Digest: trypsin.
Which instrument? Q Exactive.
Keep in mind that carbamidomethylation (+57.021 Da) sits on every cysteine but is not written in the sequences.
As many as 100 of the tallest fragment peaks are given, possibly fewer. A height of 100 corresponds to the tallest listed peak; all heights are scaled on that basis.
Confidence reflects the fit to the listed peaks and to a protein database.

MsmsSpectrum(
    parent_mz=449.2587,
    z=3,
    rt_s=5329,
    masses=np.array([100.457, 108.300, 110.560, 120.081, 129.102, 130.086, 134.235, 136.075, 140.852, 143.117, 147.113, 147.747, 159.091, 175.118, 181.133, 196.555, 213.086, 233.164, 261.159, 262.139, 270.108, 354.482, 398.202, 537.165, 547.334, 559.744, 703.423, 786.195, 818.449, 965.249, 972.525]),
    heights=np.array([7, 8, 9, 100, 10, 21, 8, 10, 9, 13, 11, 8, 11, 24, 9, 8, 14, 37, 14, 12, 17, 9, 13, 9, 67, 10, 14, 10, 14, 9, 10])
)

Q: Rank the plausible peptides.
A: FLIGPDGVPFKR (confident)

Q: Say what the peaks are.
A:
| m/z | ion |
|---|---|
| 120.081 | immonium F |
| 547.334 | y4 |
| 233.164 | a2 |
| 175.118 | y1 |
| 270.108 | internal GPD |
| 213.086 | internal PD |
| 703.423 | y6 |
| 818.449 | y7 |
| 261.159 | b2 |
| 972.525 | y9 |

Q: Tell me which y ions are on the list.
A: y1, y4, y6, y7 and y9.

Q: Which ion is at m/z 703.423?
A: m/z 703.423 = y6; the last 6 residues (GVPFKR), charge 1+.